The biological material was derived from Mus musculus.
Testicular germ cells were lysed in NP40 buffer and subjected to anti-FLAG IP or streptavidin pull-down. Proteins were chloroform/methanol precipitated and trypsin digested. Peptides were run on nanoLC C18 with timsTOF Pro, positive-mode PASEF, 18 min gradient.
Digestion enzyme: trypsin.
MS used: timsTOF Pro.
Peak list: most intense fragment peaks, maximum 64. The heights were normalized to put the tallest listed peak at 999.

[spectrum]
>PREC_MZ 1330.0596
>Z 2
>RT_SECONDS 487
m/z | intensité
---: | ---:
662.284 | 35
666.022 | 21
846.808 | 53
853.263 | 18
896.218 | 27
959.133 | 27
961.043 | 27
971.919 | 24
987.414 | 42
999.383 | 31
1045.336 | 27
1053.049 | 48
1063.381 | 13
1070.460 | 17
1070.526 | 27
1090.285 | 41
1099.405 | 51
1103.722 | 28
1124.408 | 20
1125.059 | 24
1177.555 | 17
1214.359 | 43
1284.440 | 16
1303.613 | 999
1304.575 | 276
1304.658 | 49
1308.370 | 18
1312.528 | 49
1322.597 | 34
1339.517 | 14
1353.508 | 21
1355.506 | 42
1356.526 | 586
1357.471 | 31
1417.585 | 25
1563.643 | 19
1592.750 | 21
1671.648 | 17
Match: AEELESFC[Carbamidomethyl]EGGM[Oxidation]LDSDTLNPDWK
Assignment confidence: 60%
Other contenders: other 40%
Precursor neutral mass: 2658.105 Da
Peaks accounted for:
y11 1303.613
b12 1356.526
b15 1671.648